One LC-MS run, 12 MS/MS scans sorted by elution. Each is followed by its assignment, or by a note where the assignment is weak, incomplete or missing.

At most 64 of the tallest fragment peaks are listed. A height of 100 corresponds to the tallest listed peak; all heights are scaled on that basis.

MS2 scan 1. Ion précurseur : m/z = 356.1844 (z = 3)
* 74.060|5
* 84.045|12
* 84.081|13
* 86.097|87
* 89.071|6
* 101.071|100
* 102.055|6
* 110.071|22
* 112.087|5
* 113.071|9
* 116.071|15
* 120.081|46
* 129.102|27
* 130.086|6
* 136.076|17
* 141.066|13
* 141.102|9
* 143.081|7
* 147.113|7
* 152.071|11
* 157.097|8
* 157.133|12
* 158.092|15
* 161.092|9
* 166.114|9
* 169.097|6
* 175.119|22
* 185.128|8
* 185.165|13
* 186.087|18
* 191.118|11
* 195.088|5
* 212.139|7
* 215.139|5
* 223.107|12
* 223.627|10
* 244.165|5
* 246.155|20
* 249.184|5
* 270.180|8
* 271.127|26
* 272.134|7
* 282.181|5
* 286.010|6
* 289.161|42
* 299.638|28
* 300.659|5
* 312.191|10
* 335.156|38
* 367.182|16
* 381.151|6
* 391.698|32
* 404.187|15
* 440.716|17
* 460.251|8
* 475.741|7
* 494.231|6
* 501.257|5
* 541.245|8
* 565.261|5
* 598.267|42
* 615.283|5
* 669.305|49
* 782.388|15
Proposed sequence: (+57.02)-AGVLAGHDNR
Estimated probability: 75%
Competing matches: other (prob. 25%)
Neutral mass: 1065.531 Da
Peak annotations: 86.097 imm. L/I | 101.071 a1 | 110.071 imm. H | 112.087 imm. R-NH3 | 129.102 int. GV-CO | 157.097 int. GV | 157.133 int. LA-CO | 158.092 a2 | 175.119 y1 | 185.128 int. LA | 186.087 b2 | 195.088 int. GH | 270.180 int. GVL | 271.127 y4^2 | 272.134 y2-NH3 | 289.161 y2 | 299.638 y5^2 | 335.156 y6^2 | 381.151 int. AGHD | 391.698 y7^2 | 404.187 y3 | 541.245 y4 | 598.267 y5 | 669.305 y6 | 782.388 y7

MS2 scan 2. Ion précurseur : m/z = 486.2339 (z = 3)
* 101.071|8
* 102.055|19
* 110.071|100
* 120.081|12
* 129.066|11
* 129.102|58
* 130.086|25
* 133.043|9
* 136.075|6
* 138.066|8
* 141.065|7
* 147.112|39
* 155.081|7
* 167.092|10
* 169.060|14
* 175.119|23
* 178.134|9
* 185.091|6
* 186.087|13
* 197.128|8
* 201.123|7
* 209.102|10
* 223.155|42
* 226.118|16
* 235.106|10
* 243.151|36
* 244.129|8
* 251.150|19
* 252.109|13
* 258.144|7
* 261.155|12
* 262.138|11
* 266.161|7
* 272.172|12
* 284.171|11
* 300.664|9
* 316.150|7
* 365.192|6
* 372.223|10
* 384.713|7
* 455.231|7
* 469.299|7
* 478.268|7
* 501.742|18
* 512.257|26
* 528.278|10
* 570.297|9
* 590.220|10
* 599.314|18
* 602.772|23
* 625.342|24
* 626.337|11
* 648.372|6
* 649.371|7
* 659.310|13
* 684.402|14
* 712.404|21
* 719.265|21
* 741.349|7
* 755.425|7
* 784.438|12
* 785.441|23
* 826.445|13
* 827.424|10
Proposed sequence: KGDEC(+57.02)ELLGH(+57.02)NK
Estimated probability: 75%
Competing matches: other (prob. 25%)
Neutral mass: 1455.680 Da
Peak annotations: 102.055 imm. E | 110.071 imm. H | 129.102 y1-H2O | 130.086 y1-NH3 | 133.043 imm. C(cam) | 147.112 y1 | 244.129 y2-NH3 | 261.155 y2 | 365.192 int. LGH(+57.02) | 455.231 y3 | 512.257 y4 | 590.220 b5 | 625.342 y5 | 719.265 b6

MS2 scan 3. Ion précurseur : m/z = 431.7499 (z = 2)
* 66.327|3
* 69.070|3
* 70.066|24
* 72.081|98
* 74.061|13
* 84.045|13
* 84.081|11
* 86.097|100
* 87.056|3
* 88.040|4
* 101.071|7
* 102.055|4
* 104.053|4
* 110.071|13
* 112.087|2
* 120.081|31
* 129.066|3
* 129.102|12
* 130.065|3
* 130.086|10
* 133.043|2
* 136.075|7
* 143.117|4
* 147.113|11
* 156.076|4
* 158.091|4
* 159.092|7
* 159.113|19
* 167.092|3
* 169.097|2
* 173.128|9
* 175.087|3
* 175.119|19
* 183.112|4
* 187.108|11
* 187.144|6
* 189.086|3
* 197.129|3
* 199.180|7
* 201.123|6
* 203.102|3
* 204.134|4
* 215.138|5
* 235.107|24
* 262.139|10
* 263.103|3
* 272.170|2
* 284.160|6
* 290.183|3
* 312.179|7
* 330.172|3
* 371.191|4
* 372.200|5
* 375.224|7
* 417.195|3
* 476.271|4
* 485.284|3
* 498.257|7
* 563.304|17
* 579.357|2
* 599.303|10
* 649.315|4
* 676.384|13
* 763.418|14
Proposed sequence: VSISTLN(+0.98)K
Estimated probability: 99%
Mass error: +5.2 ppm; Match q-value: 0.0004; Neutral mass: 861.485 Da
Peak annotations: 72.081 imm. V | 74.061 imm. T | 84.081 imm. K-NH3 | 86.097 imm. L/I | 129.102 y1-H2O | 130.086 y1-NH3 | 147.113 y1 | 159.113 a2 | 169.097 b2-H2O | 173.128 int. SI-CO | 183.112 int. SI-H2O | 187.108 b2 | 187.144 int. TL-CO | 189.086 int. ST | 197.129 int. TL-H2O | 201.123 int. SI | 215.138 int. TL | 262.139 y2 | 375.224 y3 | 417.195 int. STLN(+0.98) | 476.271 y4 | 563.304 y5 | 676.384 y6 | 763.418 y7

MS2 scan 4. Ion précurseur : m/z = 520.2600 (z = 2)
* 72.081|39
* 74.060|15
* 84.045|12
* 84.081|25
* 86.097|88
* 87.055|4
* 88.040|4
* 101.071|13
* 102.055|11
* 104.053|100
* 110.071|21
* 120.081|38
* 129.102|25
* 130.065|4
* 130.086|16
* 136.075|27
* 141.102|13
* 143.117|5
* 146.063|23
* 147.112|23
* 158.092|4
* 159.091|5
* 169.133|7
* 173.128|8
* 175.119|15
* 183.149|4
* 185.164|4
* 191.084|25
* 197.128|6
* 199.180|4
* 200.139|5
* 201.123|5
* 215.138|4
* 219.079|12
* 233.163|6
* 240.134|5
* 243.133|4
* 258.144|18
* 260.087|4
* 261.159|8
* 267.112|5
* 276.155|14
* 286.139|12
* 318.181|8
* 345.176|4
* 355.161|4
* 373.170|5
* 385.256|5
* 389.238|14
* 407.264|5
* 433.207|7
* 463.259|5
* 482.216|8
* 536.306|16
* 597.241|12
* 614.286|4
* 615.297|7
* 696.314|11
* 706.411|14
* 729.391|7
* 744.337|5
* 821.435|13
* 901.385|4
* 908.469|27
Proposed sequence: MSDGLFLQ(+0.98)K
Estimated probability: 99%
Mass error: -0.1 ppm; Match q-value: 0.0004; Neutral mass: 1038.505 Da
Peak annotations: 84.081 imm. K-NH3 | 86.097 imm. L/I | 88.040 imm. D | 104.053 imm. M | 120.081 imm. F | 129.102 y1-H2O | 130.086 y1-NH3 | 147.112 y1 | 191.084 a2 | 215.138 int. LQ(+0.98)-CO | 219.079 b2 | 233.163 int. LF-CO | 243.133 int. LQ(+0.98) | 258.144 y2-H2O | 260.087 int. SDG | 261.159 int. LF | 276.155 y2 | 286.139 int. DGL | 318.181 int. GLF | 373.170 int. SDGL | 389.238 y3 | 433.207 int. DGLF | 536.306 y4 | 706.411 y6 | 821.435 y7 | 908.469 y8

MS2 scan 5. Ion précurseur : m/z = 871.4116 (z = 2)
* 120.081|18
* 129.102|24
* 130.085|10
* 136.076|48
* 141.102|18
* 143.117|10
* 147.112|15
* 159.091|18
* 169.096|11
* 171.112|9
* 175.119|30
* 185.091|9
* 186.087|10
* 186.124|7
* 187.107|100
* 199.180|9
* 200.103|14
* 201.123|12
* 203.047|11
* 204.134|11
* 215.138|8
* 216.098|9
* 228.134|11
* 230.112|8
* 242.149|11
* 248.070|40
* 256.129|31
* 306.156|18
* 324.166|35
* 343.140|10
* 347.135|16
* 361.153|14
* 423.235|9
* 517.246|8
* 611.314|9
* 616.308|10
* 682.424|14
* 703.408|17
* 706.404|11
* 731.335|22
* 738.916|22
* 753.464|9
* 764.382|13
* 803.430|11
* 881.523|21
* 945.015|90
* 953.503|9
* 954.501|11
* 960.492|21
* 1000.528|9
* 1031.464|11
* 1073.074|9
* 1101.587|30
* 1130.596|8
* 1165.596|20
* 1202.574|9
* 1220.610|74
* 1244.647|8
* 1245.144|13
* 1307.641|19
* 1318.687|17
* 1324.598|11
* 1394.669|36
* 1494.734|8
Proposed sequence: SC(+57.02)VSSPYGTLC(+57.02)SGPLR isolated at M+1
Estimated probability: 85%
Competing matches: other (prob. 15%)
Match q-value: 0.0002; Neutral mass: 1740.809 Da (M+1 peak)
Peak annotations: 136.076 imm. Y | 175.119 y1 | 248.070 b2 | 343.140 int. LC(+57.02)S-H2O | 347.135 b3 | 361.153 int. LC(+57.02)S | 960.492 y9 | 1220.610 y11 | 1307.641 y12 | 1394.669 y13

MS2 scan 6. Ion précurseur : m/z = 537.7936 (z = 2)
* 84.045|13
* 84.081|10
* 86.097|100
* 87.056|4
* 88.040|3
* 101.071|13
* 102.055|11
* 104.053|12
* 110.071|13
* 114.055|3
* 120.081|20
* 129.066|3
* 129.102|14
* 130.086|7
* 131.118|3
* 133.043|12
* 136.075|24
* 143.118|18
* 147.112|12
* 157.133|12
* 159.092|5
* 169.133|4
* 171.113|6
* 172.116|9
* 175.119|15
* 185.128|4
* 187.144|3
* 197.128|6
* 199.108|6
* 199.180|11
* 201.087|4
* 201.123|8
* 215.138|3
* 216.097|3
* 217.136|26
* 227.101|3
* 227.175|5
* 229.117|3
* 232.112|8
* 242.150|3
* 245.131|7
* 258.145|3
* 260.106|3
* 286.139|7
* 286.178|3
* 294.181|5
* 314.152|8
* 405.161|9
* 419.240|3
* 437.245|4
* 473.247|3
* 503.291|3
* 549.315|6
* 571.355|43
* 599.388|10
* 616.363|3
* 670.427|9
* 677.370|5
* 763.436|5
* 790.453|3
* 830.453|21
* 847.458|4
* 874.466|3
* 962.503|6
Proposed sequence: MLC(+57.02)VPVISR
Estimated probability: 95%
Mass error: +0.1 ppm; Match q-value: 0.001; Neutral mass: 1073.573 Da
Peak annotations: 86.097 imm. L/I | 104.053 imm. M | 133.043 imm. C(cam) | 175.119 y1 | 217.136 a2 | 245.131 b2 | 286.178 y5^2 | 405.161 b3 | 571.355 y5 | 670.427 y6 | 830.453 y7

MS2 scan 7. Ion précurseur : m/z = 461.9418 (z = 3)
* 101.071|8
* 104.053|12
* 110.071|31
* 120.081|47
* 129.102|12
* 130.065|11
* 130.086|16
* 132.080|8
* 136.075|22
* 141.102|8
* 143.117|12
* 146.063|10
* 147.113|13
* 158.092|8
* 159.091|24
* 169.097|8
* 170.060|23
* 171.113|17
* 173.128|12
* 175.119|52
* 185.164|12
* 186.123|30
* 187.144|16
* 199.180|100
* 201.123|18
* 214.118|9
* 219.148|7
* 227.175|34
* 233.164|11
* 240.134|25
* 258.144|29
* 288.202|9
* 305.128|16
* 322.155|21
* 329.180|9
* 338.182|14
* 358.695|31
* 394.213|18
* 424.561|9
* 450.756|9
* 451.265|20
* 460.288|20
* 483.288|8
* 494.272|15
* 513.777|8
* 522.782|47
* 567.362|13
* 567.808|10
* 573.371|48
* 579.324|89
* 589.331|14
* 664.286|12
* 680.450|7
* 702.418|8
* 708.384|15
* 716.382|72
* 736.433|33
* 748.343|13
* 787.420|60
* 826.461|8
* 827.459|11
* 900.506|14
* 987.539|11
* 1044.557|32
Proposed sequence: ILLGSLAHQIYR
Estimated probability: 99%
Mass error: +0.1 ppm; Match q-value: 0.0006; Neutral mass: 1382.804 Da
Peak annotations: 101.071 imm. Q | 110.071 imm. H | 136.075 imm. Y | 143.117 int. LG-CO | 158.092 y1-NH3 | 171.113 int. LG | 173.128 int. SL-CO | 175.119 y1 | 199.180 a2 | 201.123 int. SL | 227.175 b2 | 240.134 int. LGS-H2O | 258.144 int. LGS | 329.180 int. GSLA | 338.182 y2 | 358.695 y5^2 | 394.213 y6^2 | 450.756 y7^2 | 451.265 y3 | 494.272 y8^2 | 513.777 y9-H2O^2 | 522.782 y9^2 | 579.324 y4 | 716.382 y5 | 787.420 y6 | 900.506 y7 | 987.539 y8 | 1044.557 y9

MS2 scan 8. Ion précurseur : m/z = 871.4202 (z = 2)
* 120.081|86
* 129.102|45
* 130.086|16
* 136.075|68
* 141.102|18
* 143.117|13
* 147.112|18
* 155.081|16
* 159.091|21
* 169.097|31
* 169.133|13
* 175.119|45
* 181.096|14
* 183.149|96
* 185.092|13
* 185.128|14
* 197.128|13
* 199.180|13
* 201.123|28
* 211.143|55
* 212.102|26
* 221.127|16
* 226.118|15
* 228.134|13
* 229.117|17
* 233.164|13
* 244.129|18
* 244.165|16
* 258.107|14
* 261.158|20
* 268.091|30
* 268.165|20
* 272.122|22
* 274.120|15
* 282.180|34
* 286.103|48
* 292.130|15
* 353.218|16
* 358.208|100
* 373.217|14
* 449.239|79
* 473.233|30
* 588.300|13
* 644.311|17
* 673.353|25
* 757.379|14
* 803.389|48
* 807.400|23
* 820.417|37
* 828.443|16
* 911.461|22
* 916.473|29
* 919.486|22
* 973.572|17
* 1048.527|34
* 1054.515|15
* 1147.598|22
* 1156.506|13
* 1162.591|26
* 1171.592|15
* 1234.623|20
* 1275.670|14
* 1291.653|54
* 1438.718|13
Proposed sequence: N(+0.98)STFGSVEVFSLDPNK
Estimated probability: 90%
Mass error: +3.0 ppm; Neutral mass: 1740.826 Da
Peak annotations: 120.081 imm. F | 129.102 y1-H2O | 130.086 y1-NH3 | 147.112 y1 | 244.129 y2-NH3 | 261.158 y2 | 274.120 int. FGS-H2O | 286.103 b3-H2O | 292.130 int. FGS | 358.208 y3 | 473.233 y4 | 673.353 y6 | 803.389 y7-NH3 | 820.417 y7 | 919.486 y8 | 1048.527 y9 | 1147.598 y10 | 1156.506 b11 | 1234.623 y11 | 1291.653 y12 | 1438.718 y13

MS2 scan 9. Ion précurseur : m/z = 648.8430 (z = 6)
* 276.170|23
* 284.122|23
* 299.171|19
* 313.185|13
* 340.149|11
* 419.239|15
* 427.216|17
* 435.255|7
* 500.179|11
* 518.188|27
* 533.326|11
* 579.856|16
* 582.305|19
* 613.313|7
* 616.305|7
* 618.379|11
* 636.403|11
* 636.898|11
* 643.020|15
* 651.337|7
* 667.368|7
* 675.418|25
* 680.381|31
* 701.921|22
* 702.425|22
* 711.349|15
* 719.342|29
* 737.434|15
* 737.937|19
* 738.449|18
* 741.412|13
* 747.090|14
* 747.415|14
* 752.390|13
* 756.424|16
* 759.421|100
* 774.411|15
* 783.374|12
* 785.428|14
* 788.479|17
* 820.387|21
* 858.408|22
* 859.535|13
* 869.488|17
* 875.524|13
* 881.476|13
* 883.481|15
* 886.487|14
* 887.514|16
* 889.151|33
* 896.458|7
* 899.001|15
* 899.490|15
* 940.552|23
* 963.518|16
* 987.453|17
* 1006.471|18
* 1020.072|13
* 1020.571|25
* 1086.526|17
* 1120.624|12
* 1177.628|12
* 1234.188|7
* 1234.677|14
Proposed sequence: M(+15.99)SPDAMNALFKPTIDSIIEHLRDLFQKPEVSTVK isolated at M+1
Estimated probability: 80%
Competing matches: other (prob. 20%)
Neutral mass: 3887.014 Da (M+1 peak)
Peak annotations: 284.122 int. PDA | 299.171 int. NAL | 427.216 int. PTID | 435.255 y8-H2O^2 | 500.179 b5-H2O | 518.188 b5 | 533.326 y5 | 613.313 int. PEVSTV | 680.381 y17^3 | 741.412 y7-H2O | 747.090 y19^3 | 759.421 y7 | 785.428 y20^3 | 887.514 y8 | 889.151 y23^3 | 899.001 y15^2 | 963.518 y16^2 | 1020.072 y17^2 | 1020.571 y17^2+i | 1177.628 y20^2 | 1234.188 y21^2

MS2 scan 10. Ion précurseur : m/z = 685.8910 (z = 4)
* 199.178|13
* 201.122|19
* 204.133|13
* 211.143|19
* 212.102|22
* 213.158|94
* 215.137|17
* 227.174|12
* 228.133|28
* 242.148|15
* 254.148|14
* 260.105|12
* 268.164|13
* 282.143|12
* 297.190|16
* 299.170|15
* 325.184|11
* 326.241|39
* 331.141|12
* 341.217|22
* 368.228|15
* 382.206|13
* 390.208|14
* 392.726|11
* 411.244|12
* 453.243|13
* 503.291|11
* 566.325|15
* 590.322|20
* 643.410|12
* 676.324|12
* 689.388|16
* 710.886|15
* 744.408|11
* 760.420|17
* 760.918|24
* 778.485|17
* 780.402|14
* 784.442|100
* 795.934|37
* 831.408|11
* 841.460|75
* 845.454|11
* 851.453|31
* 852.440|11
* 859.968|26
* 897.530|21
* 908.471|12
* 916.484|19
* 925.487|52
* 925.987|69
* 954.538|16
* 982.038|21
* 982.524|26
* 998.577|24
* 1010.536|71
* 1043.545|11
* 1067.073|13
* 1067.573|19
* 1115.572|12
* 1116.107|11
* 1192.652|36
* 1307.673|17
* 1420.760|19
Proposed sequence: none found
Neutral mass: 2739.535 Da

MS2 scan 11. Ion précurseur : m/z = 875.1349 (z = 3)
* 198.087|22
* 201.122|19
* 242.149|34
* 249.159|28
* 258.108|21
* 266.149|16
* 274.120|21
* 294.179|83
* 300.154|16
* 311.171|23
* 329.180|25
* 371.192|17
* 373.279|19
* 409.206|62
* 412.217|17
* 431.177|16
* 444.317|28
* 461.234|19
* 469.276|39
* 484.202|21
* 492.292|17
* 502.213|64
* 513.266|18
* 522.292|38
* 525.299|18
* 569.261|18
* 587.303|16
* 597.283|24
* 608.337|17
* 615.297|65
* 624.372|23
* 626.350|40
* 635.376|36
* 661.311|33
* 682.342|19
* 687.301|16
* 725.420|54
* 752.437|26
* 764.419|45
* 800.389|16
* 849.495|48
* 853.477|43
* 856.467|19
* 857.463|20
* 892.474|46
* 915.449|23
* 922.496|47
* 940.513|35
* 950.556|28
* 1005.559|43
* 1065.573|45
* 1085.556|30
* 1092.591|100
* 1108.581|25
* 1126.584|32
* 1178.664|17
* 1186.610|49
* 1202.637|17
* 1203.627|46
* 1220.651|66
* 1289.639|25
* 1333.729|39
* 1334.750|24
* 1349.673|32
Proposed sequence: TPSVQLVQSWYIQSLQELLDFK isolated at M+1
Estimated probability: 99%
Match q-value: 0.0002; Neutral mass: 2622.383 Da (M+1 peak)
Peak annotations: 201.122 int. SL | 242.149 int. QL | 258.108 int. QE | 274.120 int. SW | 294.179 y2 | 311.171 int. IQS-H2O | 329.180 int. IQS | 371.192 int. LQE | 409.206 y3 | 412.217 int. PSVQ | 469.276 int. QLVQ | 513.266 b5 | 522.292 y4 | 525.299 int. PSVQL | 608.337 b6-H2O | 624.372 int. PSVQLV | 626.350 b6 | 635.376 y5 | 725.420 b7 | 764.419 y6 | 853.477 b8 | 892.474 y7 | 922.496 b9-H2O | 940.513 b9 | 1005.559 y8 | 1092.591 y9 | 1108.581 b10-H2O | 1126.584 b10 | 1202.637 y10-H2O | 1203.627 y10-NH3 | 1220.651 y10 | 1289.639 b11 | 1333.729 y11

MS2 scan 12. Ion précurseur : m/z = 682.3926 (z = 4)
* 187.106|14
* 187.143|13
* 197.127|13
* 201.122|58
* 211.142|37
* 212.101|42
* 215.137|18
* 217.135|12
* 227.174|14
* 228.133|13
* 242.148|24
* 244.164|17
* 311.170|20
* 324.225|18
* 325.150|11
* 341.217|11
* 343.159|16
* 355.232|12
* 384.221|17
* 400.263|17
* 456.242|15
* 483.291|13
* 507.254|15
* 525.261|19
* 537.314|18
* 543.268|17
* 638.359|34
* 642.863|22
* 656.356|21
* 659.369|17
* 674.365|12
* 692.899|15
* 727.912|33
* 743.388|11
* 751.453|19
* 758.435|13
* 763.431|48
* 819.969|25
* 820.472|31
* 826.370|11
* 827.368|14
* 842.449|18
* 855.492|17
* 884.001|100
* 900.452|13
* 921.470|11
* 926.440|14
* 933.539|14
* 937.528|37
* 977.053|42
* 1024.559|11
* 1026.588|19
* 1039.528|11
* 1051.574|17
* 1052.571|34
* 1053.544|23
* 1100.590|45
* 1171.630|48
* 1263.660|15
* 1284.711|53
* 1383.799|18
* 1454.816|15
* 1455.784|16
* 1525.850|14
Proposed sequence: SLSATTLVSVGALAAVLAYWLTHRPK isolated at M+1
Estimated probability: 99%
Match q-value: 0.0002; Neutral mass: 2725.541 Da (M+1 peak)
Peak annotations: 187.106 int. VS | 187.143 int. TL-CO | 197.127 int. TL-H2O | 201.122 b2 | 215.137 int. TL | 228.133 int. VGA | 242.148 int. GAL | 244.164 y2 | 341.217 int. VGAL | 355.232 int. LAAV | 400.263 y3 | 537.314 y4 | 543.268 b6-H2O | 642.863 y10^2 | 656.356 b7-H2O | 674.365 b7 | 727.912 y12^2 | 751.453 y6 | 763.431 y13^2 | 819.969 y14^2 | 820.472 y14^2+i | 842.449 b9-H2O | 855.492 y15^2 | 884.001 y16^2 | 933.539 y17^2 | 937.528 y7 | 977.053 y18^2 | 1026.588 y19^2 | 1100.590 y8 | 1171.630 y9 | 1284.711 y10 | 1454.816 y12 | 1525.850 y13

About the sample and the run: Sample organism: Mus musculus. Recorded for this sample: genotype: wild type. Proteins were digested with trypsin. Mass spectrometer Q Exactive Plus, fragmentation HCD.